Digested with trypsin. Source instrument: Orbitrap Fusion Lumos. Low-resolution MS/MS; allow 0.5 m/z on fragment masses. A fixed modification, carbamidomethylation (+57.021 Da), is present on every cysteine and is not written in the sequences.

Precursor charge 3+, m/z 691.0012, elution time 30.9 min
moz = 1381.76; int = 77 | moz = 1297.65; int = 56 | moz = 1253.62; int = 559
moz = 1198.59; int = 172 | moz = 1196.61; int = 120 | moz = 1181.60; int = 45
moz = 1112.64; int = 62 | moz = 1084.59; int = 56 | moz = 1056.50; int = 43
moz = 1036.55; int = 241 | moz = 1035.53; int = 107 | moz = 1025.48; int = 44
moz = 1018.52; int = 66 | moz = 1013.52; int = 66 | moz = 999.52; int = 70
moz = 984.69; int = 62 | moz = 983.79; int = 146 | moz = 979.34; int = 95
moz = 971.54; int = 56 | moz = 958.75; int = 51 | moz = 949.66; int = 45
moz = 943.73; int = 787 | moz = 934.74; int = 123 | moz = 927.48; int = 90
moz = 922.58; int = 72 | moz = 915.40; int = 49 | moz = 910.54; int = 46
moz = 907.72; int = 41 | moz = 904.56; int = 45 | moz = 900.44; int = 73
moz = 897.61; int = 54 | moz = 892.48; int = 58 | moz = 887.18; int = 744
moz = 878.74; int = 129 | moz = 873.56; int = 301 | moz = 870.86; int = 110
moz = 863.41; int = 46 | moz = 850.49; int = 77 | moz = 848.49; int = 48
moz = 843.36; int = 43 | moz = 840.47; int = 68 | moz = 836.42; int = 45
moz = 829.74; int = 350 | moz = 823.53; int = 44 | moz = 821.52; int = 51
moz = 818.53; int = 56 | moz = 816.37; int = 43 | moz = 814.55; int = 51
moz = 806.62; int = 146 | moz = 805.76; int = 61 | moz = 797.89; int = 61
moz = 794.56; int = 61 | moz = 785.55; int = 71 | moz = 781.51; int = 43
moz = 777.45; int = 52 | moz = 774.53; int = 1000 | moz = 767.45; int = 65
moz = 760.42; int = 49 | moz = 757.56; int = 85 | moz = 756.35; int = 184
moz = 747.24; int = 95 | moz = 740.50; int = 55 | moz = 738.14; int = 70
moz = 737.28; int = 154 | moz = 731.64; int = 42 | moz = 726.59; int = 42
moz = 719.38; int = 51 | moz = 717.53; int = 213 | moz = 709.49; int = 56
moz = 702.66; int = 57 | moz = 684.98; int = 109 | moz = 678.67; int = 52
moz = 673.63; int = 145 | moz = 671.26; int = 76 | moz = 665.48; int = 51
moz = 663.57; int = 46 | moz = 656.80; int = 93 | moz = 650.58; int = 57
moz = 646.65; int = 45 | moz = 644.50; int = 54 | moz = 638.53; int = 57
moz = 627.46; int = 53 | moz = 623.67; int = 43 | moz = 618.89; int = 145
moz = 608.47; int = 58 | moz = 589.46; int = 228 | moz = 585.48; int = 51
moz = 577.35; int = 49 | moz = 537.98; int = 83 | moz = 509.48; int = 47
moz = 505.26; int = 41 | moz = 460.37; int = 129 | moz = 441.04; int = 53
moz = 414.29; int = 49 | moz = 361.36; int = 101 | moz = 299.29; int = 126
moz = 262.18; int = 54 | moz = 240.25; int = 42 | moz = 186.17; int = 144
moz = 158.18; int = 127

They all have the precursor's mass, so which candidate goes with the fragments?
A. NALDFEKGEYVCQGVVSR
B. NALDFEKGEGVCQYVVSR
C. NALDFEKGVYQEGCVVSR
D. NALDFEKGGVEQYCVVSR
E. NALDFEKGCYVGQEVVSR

The peptide is NALDFEKGCYVGQEVVSR (E).

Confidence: very high, 99%
Fragment matches:
- y2, 262.18
- y3, 361.36
- y4, 460.37
- y5, 589.46
- y6, 717.53
- y7, 774.53
- y8, 873.56
- y9, 1036.55
- y10, 1196.61
- y11, 1253.62
- y11^2+, 627.46
- y12, 1381.76
- y14^2+, 829.74
- y15^2+, 887.18
- y16^2+, 943.73
- y17^2+, 979.34
- b2, 186.17
- b3, 299.29
- b4, 414.29
- b7, 818.53
- b9, 1035.53
- b10, 1198.59
- b11, 1297.65
- b14^2+, 806.62
- y16-H2O^2+, 934.74
- b10-NH3, 1181.60
- a2 or y1-NH3, 158.18
- y13^2+ or y7-H2O, 756.35
- prec-H2O^3+, 684.98